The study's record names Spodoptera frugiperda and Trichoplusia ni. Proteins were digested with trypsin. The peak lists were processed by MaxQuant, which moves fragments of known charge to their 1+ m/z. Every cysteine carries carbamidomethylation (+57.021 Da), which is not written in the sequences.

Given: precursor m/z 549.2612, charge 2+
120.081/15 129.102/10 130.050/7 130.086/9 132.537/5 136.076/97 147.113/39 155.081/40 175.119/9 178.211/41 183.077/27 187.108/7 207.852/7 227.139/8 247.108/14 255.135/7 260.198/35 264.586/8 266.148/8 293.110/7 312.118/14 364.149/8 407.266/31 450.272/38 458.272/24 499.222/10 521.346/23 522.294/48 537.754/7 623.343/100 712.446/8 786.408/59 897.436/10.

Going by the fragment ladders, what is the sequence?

Neutral precursor mass: 1096.508 Da, from m/z 549.2612 at charge 2+.

y ions in order from the C-terminus, measured from water plus a proton (19.018):
y1 147.113: +128.095 = K
y2 260.198: +113.085 = L/I
y3 407.266: +147.068 = F
y4 522.294: +115.028 = D
y5 623.343: +101.049 = T
y6 786.408: +163.065 = Y
Last y -> MH+ (whole peptide): 311.11 = a gap, not read here

We read the b series from the N-terminus, starting from a proton (1.007):
b ion 183.077: +182.070 = a gap, not read here
b ion 312.118: +129.041 = E

From these steps alone: (182.070 Da)EYTDFLK. Read L as L or I.

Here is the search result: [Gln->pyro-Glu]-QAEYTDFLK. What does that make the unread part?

[Gln->pyro-Glu]-QA weighs 182.069, for the gap of 182.070.
Calculated mass 1096.508 Da; observed 1096.508 Da.

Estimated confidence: 99%
Peak assignments: y5 = 623.343, imm(Y) = 136.076, y6 = 786.408, y4 = 522.294, a2 = 155.081, y1 = 147.113, y2 = 260.198, y3 = 407.266, b2 = 183.077, imm(F) = 120.081, b3 = 312.118, y1-H2O = 129.102, y7-H2O = 897.436, y1-NH3 = 130.086, int AEY = 364.149